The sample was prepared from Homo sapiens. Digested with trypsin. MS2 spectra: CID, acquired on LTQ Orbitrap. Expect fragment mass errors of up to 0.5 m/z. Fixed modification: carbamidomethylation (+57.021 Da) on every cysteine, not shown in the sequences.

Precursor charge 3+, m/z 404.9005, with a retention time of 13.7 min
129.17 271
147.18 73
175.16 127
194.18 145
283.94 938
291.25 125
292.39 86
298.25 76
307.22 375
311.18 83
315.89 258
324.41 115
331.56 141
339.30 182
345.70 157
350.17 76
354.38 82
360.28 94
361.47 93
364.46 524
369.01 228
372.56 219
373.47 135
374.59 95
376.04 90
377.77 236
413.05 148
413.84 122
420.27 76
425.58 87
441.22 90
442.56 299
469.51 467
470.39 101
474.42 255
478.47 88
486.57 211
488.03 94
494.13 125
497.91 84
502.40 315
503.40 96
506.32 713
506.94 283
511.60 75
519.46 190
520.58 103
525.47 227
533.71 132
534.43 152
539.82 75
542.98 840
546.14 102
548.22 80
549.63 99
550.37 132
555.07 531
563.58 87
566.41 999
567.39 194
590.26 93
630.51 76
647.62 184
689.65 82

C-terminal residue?
Lysine (K)

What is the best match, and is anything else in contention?
#1 KLNYKPPPQK [0.90]

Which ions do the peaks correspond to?
y1 at 147.18 | y5²⁺ at 283.94 | b5²⁺ at 324.41 | y3-H2O at 354.38 | y4 at 469.51 | y4 M+1 at 470.39 | y8²⁺ at 486.57 | b4 at 519.46 | y9²⁺ at 542.98 | y5 at 566.41 | y5 M+1 at 567.39 | b5-NH3 at 630.51 | b5 at 647.62

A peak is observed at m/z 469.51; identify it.
m/z 469.51 is y4: the last 4 residues (PPQK), charge 1+.